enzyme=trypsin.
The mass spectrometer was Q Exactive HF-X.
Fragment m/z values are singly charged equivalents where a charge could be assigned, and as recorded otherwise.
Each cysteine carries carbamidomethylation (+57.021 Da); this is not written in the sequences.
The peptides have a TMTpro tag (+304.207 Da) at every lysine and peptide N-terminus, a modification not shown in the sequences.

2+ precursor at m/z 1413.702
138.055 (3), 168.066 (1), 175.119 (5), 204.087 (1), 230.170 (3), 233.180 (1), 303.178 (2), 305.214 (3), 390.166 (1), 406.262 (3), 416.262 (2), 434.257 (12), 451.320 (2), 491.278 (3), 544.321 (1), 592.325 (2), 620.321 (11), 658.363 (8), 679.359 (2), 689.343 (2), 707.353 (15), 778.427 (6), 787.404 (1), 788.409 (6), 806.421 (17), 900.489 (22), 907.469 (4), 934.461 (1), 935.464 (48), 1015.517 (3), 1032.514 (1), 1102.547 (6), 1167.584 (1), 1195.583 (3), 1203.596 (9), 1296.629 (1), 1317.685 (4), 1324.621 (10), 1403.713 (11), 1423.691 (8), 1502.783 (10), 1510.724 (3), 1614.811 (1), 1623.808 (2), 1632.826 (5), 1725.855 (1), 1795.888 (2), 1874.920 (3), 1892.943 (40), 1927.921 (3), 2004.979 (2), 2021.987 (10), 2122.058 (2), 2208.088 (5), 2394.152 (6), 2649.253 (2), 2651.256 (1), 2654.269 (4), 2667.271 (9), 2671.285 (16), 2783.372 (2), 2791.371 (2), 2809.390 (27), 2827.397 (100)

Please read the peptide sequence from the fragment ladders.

In neutral form, the 2+ precursor at m/z 1413.702 has a mass of 2825.389 Da.

Take water plus a proton (19.018) as the start and read the y series from the C-terminus:
y1 175.119: +156.101 = R
y2 303.178: +128.059 = Q
y3 416.262: +113.084 = L/I
y4 544.321: +128.059 = Q
y5 658.363: +114.042 = N
y6 787.404: +129.041 = E
y7 900.489: +113.085 = L/I
y8 1015.517: +115.028 = D
y9 1102.547: +87.030 = S
y10 1203.596: +101.049 = T
y12 1403.713: +200.117 = a gap that fits L/I + S, or T + V (order open)
y13 1502.783: +99.070 = V
Step from the last y ion to MH+: 1323.61 = a stretch that the mass alone does not identify

b ladder from the N-terminus, baseline proton = 1.007:
b1 434.257: +433.250 = E with the terminal +304.21
b2 491.278: +57.021 = G
b3 620.321: +129.043 = E
b4 707.353: +87.032 = S
b5 806.421: +99.068 = V
b6 935.464: +129.043 = E
b7 1032.514: +97.050 = P
b8 1195.583: +163.069 = Y
b9 1324.621: +129.038 = E
b10 1423.691: +99.070 = V
b11 1510.724: +87.033 = S
b12 1623.808: +113.084 = L/I

The peptide matched here is EGESVEPYEVSLTSDLENQLQR; its mass is calculated as 2825.389 Da. Telling L from I takes more than these masses.

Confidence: 99%
Assignments:
- 175.119: y1
- 303.178: y2
- 416.262: y3
- 544.321: y4
- 658.363: y5
- 787.404: y6
- 900.489: y7
- 1015.517: y8
- 1102.547: y9
- 1203.596: y10
- 1403.713: y12
- 1502.783: y13
- 434.257: b1
- 491.278: b2
- 620.321: b3
- 707.353: b4
- 806.421: b5
- 935.464: b6
- 1032.514: b7
- 1195.583: b8
- 1324.621: b9
- 1423.691: b10
- 1510.724: b11
- 1623.808: b12
- 1614.811: y14-NH3
- 1874.920: y16-NH3
- 689.343: b4-H2O
- 788.409: b5-H2O
- 2021.987: b16-H2O
- 406.262: a1
- 592.325: a3
- 679.359: a4
- 778.427: a5
- 907.469: a6
- 1167.584: a8
- 1296.629: a9
- 390.166: internal EPY
- 305.214: whole tag